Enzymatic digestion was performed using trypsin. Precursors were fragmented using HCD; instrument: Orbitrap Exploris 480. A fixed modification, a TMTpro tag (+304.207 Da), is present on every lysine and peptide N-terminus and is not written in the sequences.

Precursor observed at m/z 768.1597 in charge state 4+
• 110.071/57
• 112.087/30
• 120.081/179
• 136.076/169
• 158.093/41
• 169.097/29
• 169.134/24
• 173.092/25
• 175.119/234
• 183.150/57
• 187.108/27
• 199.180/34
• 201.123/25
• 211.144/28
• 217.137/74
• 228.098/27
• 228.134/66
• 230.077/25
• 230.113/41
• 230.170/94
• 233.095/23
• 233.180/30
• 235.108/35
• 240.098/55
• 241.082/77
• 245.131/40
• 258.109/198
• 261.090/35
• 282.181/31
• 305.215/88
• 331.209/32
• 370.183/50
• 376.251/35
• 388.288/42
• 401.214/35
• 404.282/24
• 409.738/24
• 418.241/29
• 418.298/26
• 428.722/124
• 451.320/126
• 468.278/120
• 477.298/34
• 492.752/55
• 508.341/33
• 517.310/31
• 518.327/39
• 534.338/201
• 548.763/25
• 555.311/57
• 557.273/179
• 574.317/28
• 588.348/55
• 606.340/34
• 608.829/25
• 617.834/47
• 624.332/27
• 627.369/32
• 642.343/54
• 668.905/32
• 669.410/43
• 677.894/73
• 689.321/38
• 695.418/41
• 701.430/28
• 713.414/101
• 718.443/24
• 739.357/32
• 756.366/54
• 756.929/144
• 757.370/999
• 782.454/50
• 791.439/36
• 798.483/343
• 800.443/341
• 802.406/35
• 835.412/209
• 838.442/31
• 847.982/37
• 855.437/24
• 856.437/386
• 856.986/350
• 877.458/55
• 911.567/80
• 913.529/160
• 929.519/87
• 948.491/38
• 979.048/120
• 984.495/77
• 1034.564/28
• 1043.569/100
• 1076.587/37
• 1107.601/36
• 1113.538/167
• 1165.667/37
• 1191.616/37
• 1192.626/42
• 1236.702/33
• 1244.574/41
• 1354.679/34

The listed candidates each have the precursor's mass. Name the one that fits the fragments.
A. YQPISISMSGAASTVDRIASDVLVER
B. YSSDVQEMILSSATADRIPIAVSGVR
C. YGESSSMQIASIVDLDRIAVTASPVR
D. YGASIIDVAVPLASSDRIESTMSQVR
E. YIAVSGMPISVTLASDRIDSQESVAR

B

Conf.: near certain, 99%
Fragment ions: 757.37 b4, 856.44 b5, 856.99 y17^2+, 798.48 y8, 800.44 y16^2+, 175.12 y1, 534.34 y10^2+, 258.11 int(QE), 136.08 immonium Y, 1113.54 b7, 913.53 y18^2+, 756.93 y15^2+, 979.05 y19^2+, 468.28 b1, 713.41 y14^2+, 1043.57 y20^2+, 305.22 cleaved tag, 911.57 y9, 984.50 b6, 217.14 int(MI-28), 677.89 y13^2+, 228.13 int(VQ), 183.15 int(IP-28), 555.31 b2, 240.10 int(QE-18), 588.35 y6, 642.34 b3, 230.11 int(QE-28), 1244.57 b8, 158.09 y1-17, 245.13 int(MI), 1165.67 y11-17, 847.98 y17-18^2+, 791.44 y16-18^2+, 1107.60 y21^2+, 401.21 y4-17, 261.09 int(EM), 1236.70 y12-17, 627.37 y12^2+, 739.36 b4-18, 331.21 y3, 282.18 int(PIA), 517.31 y5, 112.09 immonium R-17, 169.10 int(VS-18), 418.24 y4, 211.14 int(IP), 701.43 y7, 1034.56 y20-18^2+, 187.11 int(VS), 624.33 b3-18, 173.09 int(AT), 201.12 int(LS), 233.10 int(EM-28)